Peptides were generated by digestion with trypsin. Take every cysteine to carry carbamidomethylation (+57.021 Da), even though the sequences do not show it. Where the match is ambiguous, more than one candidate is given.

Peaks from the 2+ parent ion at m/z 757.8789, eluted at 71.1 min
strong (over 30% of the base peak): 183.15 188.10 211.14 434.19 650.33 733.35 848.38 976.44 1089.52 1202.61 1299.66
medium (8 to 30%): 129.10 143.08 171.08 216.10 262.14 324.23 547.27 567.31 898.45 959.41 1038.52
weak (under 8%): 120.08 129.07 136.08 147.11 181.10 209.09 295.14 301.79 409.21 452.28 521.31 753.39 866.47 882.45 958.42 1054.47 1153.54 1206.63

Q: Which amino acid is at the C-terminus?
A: That is lysine (K).

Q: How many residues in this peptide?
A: A total of 13 residues.

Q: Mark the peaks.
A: 147.11 -> y1 +K, 262.14 -> y2 +D, 434.19 -> y4 +GD, 547.27 -> y5 +L, 733.35 -> y6 +W, 848.38 -> y7 +D, 976.44 -> y8 +Q, 1089.52 -> y9 +L, 1202.61 -> y10 +L, 1299.66 -> y11 +P, 650.33 -> y11++, 216.10 -> b2 +NT, 129.10 -> y1-H2O, 958.42 -> y8-H2O, 959.41 -> y8-NH3, 295.14 -> b3-H2O, 409.21 -> b4-NH3, 521.31 -> b5-H2O, 188.10 -> a2, 183.15 -> PL-CO internal, 211.14 -> PL internal, 324.23 -> PLL internal, 567.31 -> PLLQD internal

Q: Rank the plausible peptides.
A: NTPLLQDWLGDDK
Match confidence: near certain, 99%

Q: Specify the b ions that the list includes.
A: b2.

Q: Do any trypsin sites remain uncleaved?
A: No, none.

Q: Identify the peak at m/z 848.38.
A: Ion y7 is the peak at m/z 848.38: the last 7 residues (DWLGDDK), charge 1+.

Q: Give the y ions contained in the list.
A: y1, y2, y4, y5, y6, y7, y8, y9, y10 and y11.